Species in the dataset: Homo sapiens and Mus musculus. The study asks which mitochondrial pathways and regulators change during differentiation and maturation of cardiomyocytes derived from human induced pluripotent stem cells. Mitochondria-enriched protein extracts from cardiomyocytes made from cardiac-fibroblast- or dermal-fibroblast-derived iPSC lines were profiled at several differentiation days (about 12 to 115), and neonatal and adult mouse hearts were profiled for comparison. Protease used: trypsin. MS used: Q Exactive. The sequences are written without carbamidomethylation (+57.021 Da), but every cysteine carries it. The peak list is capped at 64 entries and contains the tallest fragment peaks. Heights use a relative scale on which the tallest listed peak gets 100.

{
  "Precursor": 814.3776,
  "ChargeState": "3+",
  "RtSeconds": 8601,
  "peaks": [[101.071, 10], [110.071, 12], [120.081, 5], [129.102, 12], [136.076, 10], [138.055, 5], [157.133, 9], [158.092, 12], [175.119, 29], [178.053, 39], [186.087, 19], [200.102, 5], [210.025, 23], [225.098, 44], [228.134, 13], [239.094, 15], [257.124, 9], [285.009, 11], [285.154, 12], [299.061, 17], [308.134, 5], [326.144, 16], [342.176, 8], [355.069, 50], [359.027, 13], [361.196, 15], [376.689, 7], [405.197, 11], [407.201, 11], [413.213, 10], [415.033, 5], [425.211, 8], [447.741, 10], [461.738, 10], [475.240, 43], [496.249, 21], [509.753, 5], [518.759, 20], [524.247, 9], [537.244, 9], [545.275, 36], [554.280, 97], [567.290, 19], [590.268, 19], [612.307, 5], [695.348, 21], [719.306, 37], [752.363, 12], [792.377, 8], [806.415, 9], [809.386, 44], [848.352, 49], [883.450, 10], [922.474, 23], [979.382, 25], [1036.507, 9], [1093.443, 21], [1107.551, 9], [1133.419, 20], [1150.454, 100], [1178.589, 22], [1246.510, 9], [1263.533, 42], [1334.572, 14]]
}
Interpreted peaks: immonium Q (101.071) | immonium H (110.071) | y1-NH3 (158.092) | y1 (175.119) | int. QG (186.087) | int. AQ (200.102) | b2 (225.098) | int. IN (228.134) | int. AQG (257.124) | int. GIN (285.154) | b3-H2O (308.134) | b3 (326.144) | int. GGIN (342.176) | y2 (361.196) | b8^2 (376.689) | b9^2 (405.197) | b4-H2O (407.201) | b4 (425.211) | b10^2 (461.738) | y3 (475.240) | b5 (496.249) | b11-H2O^2 (509.753) | b11^2 (518.759) | b12-H2O^2 (545.275) | b12^2 (554.280) | b6 (567.290) | y4 (590.268) | b7 (695.348) | y5 (719.306) | b8 (752.363) | b9 (809.386) | y6 (848.352) | b10 (922.474) | y7 (979.382) | b11 (1036.507) | y8 (1093.443) | b12 (1107.551) | y9-NH3 (1133.419) | y9 (1150.454) | b13 (1178.589) | y10-NH3 (1246.510) | y10 (1263.533) | y11 (1334.572)
Peptide call: SHTVAAQGGINAALGNMEEDNWR (0.99)
Modified residues: none
Error: -3.3 ppm
Matched intensity: 77%
Bonds covered: 21 of 22
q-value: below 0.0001
Precursor neutral mass: 2440.111 Da
Order not fixed by the main ion series: S1-H2